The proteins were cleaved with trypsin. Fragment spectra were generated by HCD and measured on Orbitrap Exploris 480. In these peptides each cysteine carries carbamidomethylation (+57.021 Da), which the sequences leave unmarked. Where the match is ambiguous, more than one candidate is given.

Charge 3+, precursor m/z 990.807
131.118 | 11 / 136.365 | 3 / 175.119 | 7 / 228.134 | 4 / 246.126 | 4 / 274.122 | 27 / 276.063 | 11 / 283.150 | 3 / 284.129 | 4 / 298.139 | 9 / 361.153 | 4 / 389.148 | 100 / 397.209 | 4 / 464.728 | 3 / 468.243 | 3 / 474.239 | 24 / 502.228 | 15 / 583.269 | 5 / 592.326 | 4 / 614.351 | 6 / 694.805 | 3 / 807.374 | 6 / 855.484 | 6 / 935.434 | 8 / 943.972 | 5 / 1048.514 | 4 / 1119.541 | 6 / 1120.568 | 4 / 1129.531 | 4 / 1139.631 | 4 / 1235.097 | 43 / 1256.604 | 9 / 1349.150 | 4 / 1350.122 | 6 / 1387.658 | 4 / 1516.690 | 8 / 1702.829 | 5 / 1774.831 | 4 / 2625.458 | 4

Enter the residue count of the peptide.
It has 27 residues.

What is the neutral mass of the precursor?
The calculation (m/z − 1.00728) × 3 returns 2969.399 Da.

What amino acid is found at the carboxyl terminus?
R, that is, arginine.

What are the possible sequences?
LCDIPDALADLASVEMHALQTSGNCIR
Probability: 0.99

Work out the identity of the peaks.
[(389.148, "b3"), (1235.097, "y23^2+"), (274.122, "b2"), (474.239, "a4"), (502.228, "b4"), (276.063, "CD internal"), (1256.604, "y11"), (935.434, "y8"), (1516.690, "y13"), (175.119, "y1"), (1119.541, "y10"), (807.374, "y7"), (943.972, "y17^2+"), (1702.829, "y15"), (583.269, "PDALAD internal"), (1387.658, "y12"), (1349.150, "y25^2+"), (361.153, "a3"), (246.126, "a2"), (397.209, "IPDA internal"), (1048.514, "y9"), (468.243, "PDALA internal")]